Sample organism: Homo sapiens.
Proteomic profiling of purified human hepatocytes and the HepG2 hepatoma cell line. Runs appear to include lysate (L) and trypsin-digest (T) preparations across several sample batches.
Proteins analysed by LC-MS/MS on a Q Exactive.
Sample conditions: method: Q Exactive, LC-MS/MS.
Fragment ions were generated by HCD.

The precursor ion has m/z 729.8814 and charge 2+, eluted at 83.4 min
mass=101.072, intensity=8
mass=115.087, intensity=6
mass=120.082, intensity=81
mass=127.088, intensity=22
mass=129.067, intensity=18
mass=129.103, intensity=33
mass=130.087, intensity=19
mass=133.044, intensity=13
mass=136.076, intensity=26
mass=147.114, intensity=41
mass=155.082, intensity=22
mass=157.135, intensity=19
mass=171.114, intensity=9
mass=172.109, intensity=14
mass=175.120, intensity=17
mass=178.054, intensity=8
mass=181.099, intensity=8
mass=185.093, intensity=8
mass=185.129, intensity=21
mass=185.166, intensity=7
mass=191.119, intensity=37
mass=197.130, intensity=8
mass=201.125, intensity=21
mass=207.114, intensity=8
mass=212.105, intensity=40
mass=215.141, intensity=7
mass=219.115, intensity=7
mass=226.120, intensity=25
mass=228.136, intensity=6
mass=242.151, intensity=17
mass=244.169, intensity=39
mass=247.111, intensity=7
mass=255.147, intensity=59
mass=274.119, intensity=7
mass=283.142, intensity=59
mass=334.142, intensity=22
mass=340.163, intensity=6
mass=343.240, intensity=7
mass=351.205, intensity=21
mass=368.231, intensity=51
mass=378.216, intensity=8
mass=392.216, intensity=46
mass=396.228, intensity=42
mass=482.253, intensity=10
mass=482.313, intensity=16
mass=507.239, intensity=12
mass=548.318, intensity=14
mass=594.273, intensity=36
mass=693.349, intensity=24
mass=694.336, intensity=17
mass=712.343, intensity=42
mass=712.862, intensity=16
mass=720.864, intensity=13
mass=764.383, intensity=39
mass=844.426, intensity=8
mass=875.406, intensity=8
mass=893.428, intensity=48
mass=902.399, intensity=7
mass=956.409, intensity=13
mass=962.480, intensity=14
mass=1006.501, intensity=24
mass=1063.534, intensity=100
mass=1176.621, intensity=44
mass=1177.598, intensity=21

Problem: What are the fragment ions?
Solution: 147.114 (y1 +K); 392.216 (y4 +SGT); 594.273 (y6 +SD); 693.349 (y7 +V); 764.383 (y8 +A); 893.428 (y9 +E); 1063.534 (y11 +GL); 1176.621 (y12 +L); 155.082 (b2 +GP); 212.105 (b3 +G); 283.142 (b4 +A); 396.228 (b5 +L); 129.103 (y1-18); 130.087 (y1-17); 378.216 (b5-18); 548.318 (b7-18); 127.088 (a2); 255.147 (a4); 368.231 (a5); 101.072 (internal GA-28); 129.067 (internal GA); 157.135 (internal AL-28); 171.114 (internal LG); 185.129 (internal AL); 226.120 (internal PGA); 242.151 (internal GAL)

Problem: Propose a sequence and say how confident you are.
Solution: GPGALGLEAVSDSGTK, almost certain, 99%